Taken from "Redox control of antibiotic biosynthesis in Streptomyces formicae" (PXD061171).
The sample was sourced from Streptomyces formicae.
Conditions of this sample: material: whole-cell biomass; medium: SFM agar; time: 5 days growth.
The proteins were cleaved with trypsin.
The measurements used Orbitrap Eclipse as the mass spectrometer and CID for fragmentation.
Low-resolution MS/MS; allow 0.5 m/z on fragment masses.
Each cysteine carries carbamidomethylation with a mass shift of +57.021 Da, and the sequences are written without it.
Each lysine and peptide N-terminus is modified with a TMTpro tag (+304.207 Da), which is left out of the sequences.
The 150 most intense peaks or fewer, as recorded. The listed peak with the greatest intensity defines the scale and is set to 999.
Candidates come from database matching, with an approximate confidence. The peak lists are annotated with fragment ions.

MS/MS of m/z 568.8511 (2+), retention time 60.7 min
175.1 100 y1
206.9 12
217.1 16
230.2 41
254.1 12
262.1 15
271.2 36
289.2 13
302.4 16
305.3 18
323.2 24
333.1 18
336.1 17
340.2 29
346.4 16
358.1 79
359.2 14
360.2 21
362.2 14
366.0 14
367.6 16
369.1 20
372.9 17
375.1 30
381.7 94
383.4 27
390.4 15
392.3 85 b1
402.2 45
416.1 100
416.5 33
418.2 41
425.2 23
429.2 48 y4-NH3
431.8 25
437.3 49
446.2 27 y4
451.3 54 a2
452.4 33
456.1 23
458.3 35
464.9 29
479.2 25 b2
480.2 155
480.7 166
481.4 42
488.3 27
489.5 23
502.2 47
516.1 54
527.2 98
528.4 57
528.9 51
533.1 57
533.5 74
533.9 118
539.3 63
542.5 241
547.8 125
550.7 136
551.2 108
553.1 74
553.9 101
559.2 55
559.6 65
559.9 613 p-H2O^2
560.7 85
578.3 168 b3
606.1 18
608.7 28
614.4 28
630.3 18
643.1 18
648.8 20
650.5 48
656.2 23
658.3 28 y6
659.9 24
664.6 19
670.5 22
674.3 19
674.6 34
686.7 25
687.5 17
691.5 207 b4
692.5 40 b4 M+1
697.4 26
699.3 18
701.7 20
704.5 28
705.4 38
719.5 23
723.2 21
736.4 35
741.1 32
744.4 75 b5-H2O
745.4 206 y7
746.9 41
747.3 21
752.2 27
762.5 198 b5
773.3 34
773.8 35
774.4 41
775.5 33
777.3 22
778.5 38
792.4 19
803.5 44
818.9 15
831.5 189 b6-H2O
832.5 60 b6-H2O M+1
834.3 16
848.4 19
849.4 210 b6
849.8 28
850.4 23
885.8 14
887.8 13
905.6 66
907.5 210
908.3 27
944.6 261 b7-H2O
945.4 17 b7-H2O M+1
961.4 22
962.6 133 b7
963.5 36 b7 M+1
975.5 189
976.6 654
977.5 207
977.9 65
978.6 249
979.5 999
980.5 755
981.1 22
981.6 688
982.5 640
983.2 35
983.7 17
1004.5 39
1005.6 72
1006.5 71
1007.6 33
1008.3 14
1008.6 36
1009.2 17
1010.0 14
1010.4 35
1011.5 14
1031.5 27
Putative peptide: SSVIASIR
ID confidence: 99%
Mods: only the fixed ones; Formula: C43[13C]7H90N12[15N]2O15; Explained intensity: 23%; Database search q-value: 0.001; Protein: Aspartate--tRNA ligase (aspS, A0A291QBJ1); Taxon: Streptomyces formicae; Measured neutral mass: 1135.688 Da; Order not shown by the fragments: none